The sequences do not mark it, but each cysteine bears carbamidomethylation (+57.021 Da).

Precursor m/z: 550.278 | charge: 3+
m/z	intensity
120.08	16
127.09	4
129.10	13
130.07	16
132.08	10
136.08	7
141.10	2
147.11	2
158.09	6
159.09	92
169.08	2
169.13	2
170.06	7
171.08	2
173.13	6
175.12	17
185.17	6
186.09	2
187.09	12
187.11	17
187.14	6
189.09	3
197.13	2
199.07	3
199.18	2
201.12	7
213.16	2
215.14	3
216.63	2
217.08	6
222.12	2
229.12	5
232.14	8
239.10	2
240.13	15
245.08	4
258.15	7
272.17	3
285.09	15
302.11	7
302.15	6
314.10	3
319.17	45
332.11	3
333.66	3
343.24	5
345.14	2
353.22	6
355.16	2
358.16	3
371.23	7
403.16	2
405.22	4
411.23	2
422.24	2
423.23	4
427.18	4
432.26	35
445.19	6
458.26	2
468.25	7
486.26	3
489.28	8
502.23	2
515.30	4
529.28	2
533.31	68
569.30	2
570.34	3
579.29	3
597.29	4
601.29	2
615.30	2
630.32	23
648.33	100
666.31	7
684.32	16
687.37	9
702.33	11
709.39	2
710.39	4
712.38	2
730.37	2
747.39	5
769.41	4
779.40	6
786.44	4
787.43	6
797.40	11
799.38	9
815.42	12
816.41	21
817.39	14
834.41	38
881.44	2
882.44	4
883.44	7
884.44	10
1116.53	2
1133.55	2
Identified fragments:
m/z 175.12: y1 +R
m/z 232.14: y2 +G
m/z 319.17: y3 +S
m/z 432.26: y4 +L
m/z 216.63: y4++
m/z 533.31: y5 +T
m/z 648.33: y6 +D
m/z 834.41: y7 +W
m/z 258.15: b2 +EK
m/z 371.23: b3 +I
m/z 486.26: b4 +D
m/z 615.30: b5 +E
m/z 702.33: b6 +S
m/z 815.42: b7 +L
m/z 1116.53: b9 +WD
m/z 158.09: y1-NH3
m/z 302.15: y3-NH3
m/z 515.30: y5-H2O
m/z 630.32: y6-H2O
m/z 816.41: y7-H2O
m/z 817.39: y7-NH3
m/z 240.13: b2-H2O
m/z 353.22: b3-H2O
m/z 468.25: b4-H2O
m/z 597.29: b5-H2O
m/z 684.32: b6-H2O
m/z 797.40: b7-H2O
m/z 343.24: a3
m/z 458.26: a4
m/z 173.13: int SL-CO
m/z 187.14: int TL-CO
m/z 189.09: int ES-CO
m/z 197.13: int TL-H2O
m/z 199.07: int ES-H2O
m/z 201.12: int SL
m/z 215.14: int TL
m/z 217.08: int ES
m/z 229.12: int ID
m/z 245.08: int DE
m/z 302.11: int WD
m/z 314.10: int DES-H2O
m/z 332.11: int DES
m/z 358.16: int IDE
m/z 403.16: int WDT
m/z 445.19: int IDES
m/z 502.23: int SLWD
m/z 159.09: imm(W)
Best hit: EKIDESLWDTLSGR (99%)
Formula: C71H113N19O26
Calculated mass: 1647.8104 Da
Explained intensity: 71%
Backbone bonds with an ion: 12 of 13
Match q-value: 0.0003

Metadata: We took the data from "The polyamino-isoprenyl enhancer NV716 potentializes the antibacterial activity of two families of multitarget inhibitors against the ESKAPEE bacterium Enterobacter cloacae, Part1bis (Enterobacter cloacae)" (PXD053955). Organism of origin: Enterobacter cloacae. The sample: strain: ATCC 23355; material: cell lysate; extract: streptavidin enrichment of click-labelled proteins. The proteins underwent trypsin digestion. Measurements were performed with Q Exactive Plus as the instrument. Processing: isotope clusters collapsed and converted to charge 1; other peaks left as measured.